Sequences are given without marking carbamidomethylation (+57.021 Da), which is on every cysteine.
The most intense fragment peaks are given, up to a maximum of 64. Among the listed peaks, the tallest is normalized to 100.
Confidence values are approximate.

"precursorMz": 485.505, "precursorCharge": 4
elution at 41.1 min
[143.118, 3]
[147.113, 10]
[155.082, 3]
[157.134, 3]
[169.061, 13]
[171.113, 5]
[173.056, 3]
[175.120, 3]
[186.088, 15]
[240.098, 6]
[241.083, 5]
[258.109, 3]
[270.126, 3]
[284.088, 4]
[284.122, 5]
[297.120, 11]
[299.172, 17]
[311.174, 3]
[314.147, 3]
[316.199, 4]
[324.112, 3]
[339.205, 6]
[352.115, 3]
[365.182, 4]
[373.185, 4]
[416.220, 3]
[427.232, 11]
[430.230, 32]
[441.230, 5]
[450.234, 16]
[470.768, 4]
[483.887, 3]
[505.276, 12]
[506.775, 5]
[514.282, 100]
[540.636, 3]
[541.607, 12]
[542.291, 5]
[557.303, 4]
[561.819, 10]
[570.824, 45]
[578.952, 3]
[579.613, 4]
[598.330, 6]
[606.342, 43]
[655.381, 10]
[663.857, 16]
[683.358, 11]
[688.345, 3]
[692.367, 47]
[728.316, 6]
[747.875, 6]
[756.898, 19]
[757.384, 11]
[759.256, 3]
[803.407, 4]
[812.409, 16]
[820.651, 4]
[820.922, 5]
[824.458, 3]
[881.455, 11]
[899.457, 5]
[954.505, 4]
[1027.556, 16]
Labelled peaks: a2 (143.118), y1 (147.113), PG internal (155.082), b2 (171.113), GD internal (173.056), GQ internal (186.088), QE-H2O internal (240.098), QE internal (258.109), b3 (299.172), GQQ internal (314.147), SER internal (373.185), b4 (427.232), y4 (430.230), y8++ (470.768), y9-H2O++ (505.276), y9++ (514.282), y10-H2O++ (561.819), y10++ (570.824), y11++ (606.342), y6 (655.381), y12++ (663.857), y13-H2O++ (683.358), y13++ (692.367), b7 (728.316), y15-NH3++ (812.409), y15++ (820.922), y9 (1027.556)
ID: IGQQEGDAISERPKPGEK - 0.99
Formula: C81H135N25O30; Calculated mass: 1937.9807 Da; Explained intensity: 68%; Bonds covered: 12 of 17; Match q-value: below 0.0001; Organism: Mus musculus; Measured neutral mass: 1937.991 Da; Residues whose order the peaks leave open: I1-G2, E11-R12, P13-K14, P15-E17

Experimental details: Species of origin: Mus musculus. Sample conditions: strain: F9; tumor type: teratocarcinoma; extract: membrane-enriched fraction. Enzyme: trypsin. Fragment spectra were generated by HCD and measured on Q Exactive.